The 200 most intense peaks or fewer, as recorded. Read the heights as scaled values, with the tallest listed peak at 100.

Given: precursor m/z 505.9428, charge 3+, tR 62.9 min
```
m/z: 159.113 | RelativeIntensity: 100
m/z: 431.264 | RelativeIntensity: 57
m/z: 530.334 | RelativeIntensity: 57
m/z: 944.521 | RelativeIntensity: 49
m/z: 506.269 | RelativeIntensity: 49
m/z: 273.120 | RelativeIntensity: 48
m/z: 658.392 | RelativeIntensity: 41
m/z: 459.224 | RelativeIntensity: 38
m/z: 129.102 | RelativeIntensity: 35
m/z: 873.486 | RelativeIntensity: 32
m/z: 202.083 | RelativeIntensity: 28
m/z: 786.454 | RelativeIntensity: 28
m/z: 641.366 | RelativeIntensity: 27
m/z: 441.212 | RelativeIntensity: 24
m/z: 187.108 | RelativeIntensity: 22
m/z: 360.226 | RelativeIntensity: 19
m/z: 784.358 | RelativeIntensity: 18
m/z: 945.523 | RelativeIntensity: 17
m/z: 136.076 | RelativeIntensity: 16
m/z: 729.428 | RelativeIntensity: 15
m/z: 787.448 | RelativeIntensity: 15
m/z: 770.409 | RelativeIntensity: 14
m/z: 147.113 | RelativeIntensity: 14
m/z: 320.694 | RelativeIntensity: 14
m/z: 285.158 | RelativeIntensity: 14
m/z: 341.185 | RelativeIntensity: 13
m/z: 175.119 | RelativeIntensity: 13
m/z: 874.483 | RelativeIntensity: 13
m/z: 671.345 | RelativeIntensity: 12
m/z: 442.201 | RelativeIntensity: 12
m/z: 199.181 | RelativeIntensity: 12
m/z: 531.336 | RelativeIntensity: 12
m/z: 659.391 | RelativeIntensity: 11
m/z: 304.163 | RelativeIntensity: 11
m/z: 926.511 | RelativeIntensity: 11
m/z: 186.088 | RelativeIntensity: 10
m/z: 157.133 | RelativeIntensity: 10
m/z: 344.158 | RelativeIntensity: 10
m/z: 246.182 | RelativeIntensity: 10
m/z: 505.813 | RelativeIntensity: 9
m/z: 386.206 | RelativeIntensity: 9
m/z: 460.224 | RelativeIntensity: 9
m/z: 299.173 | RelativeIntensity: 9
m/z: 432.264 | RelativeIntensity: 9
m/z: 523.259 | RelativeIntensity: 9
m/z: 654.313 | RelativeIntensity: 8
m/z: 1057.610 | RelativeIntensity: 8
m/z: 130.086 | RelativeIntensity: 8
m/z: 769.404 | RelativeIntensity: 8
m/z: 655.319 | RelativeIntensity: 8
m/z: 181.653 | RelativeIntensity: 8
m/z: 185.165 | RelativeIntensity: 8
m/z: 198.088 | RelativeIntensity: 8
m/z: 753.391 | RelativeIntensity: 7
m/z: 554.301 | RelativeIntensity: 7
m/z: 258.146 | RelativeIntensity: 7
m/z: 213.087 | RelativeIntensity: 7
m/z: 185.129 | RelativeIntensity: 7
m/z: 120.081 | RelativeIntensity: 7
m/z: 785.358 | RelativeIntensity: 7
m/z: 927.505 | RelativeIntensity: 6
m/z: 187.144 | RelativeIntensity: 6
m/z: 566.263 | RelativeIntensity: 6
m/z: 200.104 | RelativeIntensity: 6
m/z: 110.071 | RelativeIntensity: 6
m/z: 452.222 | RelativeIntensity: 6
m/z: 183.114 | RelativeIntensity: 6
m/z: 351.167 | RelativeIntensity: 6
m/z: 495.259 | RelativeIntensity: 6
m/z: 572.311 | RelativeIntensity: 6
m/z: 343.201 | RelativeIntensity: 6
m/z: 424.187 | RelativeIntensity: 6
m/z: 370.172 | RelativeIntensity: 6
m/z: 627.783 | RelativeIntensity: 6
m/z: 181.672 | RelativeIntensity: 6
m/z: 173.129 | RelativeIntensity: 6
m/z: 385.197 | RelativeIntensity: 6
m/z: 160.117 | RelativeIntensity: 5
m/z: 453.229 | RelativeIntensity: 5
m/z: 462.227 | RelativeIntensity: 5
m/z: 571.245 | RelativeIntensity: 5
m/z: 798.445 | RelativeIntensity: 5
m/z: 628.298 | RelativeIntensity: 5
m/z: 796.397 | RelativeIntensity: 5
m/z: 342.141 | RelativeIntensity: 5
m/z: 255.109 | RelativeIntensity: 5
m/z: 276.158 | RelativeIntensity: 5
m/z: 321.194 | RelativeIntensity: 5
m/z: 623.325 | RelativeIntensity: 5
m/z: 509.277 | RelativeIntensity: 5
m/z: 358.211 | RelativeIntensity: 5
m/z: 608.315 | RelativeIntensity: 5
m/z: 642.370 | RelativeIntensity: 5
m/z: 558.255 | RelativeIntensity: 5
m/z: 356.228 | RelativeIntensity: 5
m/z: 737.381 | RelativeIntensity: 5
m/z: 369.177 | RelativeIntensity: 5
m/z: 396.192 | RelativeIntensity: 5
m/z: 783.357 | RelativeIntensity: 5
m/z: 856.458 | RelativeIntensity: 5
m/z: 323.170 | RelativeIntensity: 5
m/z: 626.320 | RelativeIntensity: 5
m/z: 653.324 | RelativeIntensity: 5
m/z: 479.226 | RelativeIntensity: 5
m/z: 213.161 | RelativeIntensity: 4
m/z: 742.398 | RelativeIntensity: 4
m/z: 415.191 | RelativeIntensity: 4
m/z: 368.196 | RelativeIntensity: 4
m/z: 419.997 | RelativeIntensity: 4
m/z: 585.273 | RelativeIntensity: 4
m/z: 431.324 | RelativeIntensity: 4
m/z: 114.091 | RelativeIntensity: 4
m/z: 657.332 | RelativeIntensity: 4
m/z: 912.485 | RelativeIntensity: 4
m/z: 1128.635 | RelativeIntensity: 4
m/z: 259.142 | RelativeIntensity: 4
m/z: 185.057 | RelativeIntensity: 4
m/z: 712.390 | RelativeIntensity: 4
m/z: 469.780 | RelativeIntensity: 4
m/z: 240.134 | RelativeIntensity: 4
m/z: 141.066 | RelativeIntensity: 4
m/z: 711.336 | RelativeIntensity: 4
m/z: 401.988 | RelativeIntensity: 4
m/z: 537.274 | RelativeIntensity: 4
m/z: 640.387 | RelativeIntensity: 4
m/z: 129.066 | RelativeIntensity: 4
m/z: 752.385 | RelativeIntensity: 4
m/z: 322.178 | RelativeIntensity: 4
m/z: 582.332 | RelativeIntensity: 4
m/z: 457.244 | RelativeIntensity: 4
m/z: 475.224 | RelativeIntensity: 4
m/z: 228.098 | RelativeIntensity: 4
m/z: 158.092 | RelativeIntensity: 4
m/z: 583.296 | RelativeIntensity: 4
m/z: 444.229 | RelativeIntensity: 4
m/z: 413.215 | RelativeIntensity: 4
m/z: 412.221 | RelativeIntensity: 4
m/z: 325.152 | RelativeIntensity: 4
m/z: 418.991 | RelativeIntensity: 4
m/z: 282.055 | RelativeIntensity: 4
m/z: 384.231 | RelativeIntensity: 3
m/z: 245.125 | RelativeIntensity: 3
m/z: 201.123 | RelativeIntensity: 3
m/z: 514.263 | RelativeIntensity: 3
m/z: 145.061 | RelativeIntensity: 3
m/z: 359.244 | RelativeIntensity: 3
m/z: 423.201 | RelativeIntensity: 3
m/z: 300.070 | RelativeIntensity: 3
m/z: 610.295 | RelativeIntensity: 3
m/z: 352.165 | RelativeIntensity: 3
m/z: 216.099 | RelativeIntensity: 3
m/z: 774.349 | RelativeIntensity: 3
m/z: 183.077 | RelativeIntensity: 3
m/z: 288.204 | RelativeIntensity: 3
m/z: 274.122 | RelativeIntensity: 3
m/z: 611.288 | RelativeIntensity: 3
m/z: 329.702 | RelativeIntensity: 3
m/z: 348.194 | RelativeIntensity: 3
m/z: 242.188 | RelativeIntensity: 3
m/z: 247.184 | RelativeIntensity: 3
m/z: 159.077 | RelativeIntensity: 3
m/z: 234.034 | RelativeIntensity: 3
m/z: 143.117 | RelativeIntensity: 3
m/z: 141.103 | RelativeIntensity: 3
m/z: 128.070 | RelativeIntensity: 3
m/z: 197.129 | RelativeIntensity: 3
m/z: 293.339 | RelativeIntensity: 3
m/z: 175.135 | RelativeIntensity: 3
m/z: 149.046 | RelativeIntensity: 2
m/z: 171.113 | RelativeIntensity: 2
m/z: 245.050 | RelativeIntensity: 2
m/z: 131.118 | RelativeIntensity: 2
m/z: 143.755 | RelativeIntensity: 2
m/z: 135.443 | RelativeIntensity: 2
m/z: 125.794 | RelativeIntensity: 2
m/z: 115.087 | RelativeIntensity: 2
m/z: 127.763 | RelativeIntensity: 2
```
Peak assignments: 147.113 y1 +K, 246.182 y2 +V, 360.226 y3 +N, 431.264 y4 +A, 530.334 y5 +V, 658.392 y6 +Q, 329.702 y6^2, 729.428 y7 +A, 786.454 y8 +G, 873.486 y9 +S, 944.521 y10 +A, 1057.610 y11 +I, 1128.635 y12 +A, 187.108 b2 +SV, 459.224 b5 +SNA, 572.311 b6 +I, 129.102 y1-H2O, 130.086 y1-NH3, 343.201 y3-NH3, 641.366 y6-NH3, 856.458 y9-NH3, 926.511 y10-H2O, 370.172 b4-H2O, 441.212 b5-H2O, 442.201 b5-NH3, 554.301 b6-H2O, 626.320 b7-NH3, 159.113 a2, 129.066 internal GA, 141.066 internal AS-H2O, 143.117 internal VA-CO, 145.061 internal SG, 157.133 internal AI-CO, 158.092 internal NA-CO, 159.077 internal AS, 171.113 internal VA, 185.129 internal AI, 186.088 internal NA, 198.088 internal ASG-H2O, 200.104 internal AQ, 202.083 internal SN, 216.099 internal ASG, 255.109 internal SNA-H2O, 273.120 internal SNA, 285.158 internal VAN, 299.173 internal NAI, 344.158 internal SGAQ, 386.206 internal SNAI, 413.215 internal QVAN, 160.117 a2+i, 247.184 y2+i, 274.122 internal SNA+i, 432.264 y4+i, 460.224 b5+i, 531.336 y5+i, 642.370 y6-NH3+i, 659.391 y6+i, 874.483 y9+i, 945.523 y10+i
Top candidate: SVSNAIASGAQVANVK, probability 0.99
Mods: none | Elemental formula: C63H110N20O23 | Theoretical neutral mass: 1514.8053 Da | Precursor error: +0.9 ppm | Intensity explained: 58% | Bonds covered: 13 of 15 | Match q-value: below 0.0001 | Protein match: Probable serine protease HtrA1 (htrA1, O06291) | Position in protein: 448-463 | Taxon: Mycobacterium tuberculosis | Measured neutral mass: 1514.807 Da

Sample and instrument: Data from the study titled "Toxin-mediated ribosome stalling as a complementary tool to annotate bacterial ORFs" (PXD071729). The biological source of the sample is Mycobacterium tuberculosis H37Rv. Enzyme used for proteolysis: trypsin. The instrument in this experiment was Orbitrap Eclipse.